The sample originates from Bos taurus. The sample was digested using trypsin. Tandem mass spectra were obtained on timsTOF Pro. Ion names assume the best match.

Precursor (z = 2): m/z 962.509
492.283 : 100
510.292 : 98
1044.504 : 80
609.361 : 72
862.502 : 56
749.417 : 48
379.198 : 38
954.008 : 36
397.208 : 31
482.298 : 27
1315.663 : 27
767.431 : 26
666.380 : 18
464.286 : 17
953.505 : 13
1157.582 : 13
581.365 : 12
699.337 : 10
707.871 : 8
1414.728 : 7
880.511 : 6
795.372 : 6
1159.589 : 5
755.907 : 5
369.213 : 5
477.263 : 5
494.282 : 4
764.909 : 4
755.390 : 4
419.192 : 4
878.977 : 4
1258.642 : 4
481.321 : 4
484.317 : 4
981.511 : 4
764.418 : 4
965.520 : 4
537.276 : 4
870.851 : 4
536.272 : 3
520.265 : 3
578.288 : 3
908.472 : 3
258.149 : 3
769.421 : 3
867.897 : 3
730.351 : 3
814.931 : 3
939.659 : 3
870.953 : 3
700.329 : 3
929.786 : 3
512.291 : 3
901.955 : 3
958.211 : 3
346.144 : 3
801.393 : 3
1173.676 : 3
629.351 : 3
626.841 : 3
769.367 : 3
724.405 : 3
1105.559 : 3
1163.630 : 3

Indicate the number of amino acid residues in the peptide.
Peptide length = 17 residues.

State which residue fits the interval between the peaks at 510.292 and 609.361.
The gap comes to 99.069. The residue that fits is valine (V), residue mass 99.068.

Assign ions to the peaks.
492.283 (b5-H2O) | 510.292 (b5) | 1044.504 (y8) | 609.361 (b6) | 862.502 (b9-H2O) | 749.417 (b8-H2O) | 379.198 (b4-H2O) | 954.008 (prec-NH3²⁺) | 397.208 (b4) | 482.298 (a5) | 1315.663 (y11) | 767.431 (b8) | 666.380 (b7) | 953.505 (prec-H2O²⁺) | 1157.582 (y9) | 581.365 (a6) | 699.337 (y5) | 707.871 (y12²⁺) | 1414.728 (y12) | 880.511 (b9) | 755.907 (y13-NH3²⁺) | 369.213 (a4) | 1258.642 (y10) | 764.418 (y13²⁺) | 536.272 (y4) | 258.149 (y2-H2O) | 814.931 (y14²⁺)

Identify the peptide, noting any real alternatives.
{"[-17.0265]-QALTIVGTLPFTYM[+15.9949]LEK": "99%"}

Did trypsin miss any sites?
There are none.

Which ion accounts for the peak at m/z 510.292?
The identity of the m/z 510.292 peak is b5: the first 5 residues (QALTI), charge 1+.

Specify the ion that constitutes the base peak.
At m/z 492.283: b5-H2O, corresponding to the first 5 residues (QALTI), charge 1+ after loss of water.